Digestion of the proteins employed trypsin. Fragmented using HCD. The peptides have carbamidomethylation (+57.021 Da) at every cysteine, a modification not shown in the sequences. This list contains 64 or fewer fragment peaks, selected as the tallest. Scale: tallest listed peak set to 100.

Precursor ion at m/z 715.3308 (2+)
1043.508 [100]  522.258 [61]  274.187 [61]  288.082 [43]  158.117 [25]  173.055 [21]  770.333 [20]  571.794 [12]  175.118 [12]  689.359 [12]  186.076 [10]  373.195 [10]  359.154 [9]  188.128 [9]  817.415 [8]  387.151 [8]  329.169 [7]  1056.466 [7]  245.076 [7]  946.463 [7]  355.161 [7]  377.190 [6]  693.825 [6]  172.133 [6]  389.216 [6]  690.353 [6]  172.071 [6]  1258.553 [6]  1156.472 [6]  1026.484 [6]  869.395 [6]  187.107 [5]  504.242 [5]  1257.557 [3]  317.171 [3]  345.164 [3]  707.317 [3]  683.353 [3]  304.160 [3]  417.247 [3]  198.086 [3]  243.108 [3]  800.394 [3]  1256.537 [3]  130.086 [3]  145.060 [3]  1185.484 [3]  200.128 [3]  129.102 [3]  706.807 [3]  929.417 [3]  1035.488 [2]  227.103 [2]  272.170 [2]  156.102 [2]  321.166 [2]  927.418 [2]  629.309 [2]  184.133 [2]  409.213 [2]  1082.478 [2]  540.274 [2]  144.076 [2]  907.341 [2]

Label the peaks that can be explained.
175.118 → y1 +R
274.187 → y2 +V
389.216 → y3 +D
504.242 → y4 +D
689.359 → y6 +GK
817.415 → y7 +Q
409.213 → y7++
946.463 → y8 +E
1043.508 → y9 +P
522.258 → y9++
571.794 → y10++ +V
629.309 → y11++ +D
173.055 → b1 +[Carbamyl]-E
288.082 → b2 +D
387.151 → b3 +V
1156.472 → b10
800.394 → y7-NH3
1026.484 → y9-NH3
145.060 → a1
359.154 → a3
227.103 → int. PE
355.161 → int. PEQ
540.274 → int. PEQGK

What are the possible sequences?
[Carbamyl]-EDVPEQGKDDVR
Conf.: firm